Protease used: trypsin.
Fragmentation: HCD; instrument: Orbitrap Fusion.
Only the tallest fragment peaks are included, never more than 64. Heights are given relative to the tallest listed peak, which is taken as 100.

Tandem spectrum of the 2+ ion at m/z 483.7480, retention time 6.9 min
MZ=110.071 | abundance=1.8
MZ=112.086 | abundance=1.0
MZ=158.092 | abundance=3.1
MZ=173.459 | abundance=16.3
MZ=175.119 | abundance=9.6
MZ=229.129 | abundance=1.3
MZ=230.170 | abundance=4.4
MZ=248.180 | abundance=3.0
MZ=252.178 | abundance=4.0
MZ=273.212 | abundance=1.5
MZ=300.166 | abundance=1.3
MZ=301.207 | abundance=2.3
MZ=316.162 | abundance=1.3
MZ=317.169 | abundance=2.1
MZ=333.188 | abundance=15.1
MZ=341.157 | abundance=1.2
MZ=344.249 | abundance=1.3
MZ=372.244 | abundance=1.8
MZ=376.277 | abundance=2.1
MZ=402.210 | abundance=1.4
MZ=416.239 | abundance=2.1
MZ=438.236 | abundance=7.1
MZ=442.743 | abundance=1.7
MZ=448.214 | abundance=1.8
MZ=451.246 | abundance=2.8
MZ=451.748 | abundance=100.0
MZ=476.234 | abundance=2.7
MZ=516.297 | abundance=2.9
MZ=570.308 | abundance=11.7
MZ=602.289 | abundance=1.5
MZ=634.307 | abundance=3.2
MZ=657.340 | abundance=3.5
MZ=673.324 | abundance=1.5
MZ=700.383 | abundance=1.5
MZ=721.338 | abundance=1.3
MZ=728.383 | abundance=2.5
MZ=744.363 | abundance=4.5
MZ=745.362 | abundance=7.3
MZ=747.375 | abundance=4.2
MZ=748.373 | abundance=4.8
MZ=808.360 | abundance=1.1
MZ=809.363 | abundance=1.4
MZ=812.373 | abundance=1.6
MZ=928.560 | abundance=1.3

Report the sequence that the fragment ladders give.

At charge 2+, a precursor m/z of 483.7480 gives a neutral mass of 965.481 Da.

In the y series, reading runs from the C-terminus and begins at water plus a proton (19.018):
y1 175.119: +156.101 = R
y3 333.188: +158.069 = tentatively A + S, or G + T, order unknown
y4 448.214: +115.026 = D
Difference between MH+ and the last y ion: 518.27 = a gap, left open

Start at 1.007 (a proton) and follow the b series from the N-terminus:
b1 301.207: +300.200 = A with the terminal +229.16
b2 372.244: +71.037 = A
b4 634.307: +262.063 = tentatively D + M(+15.99), or M + M, order unknown
b5 721.338: +87.031 = S
MH+ - H2O - last b ion: 227.14 = tentatively A + R, or L/I + N, or Q + V, order unknown

Joining the ladders at b 372.244 and y 448.214: 147.04 = M(+15.99)
Joining the ladders at b 721.338 and y 175.119: 71.04 = A

(+229.16)-AAM(+15.99)DSAR is the matched peptide, and its calculated mass is 965.480 Da.

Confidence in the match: confident
Peak labels: 112.086 imm. R-NH3 | 158.092 y1-NH3 | 175.119 y1 | 229.129 y2-NH3 | 230.170 cleaved tag | 273.212 a1 | 301.207 b1 | 316.162 y3-NH3 | 333.188 y3 | 344.249 a2 | 372.244 b2 | 448.214 y4 | 451.748 p-CH4SO^2 | 570.308 b4-CH4SO | 602.289 y6-CH4SO | 634.307 b4 | 657.340 b5-CH4SO | 721.338 b5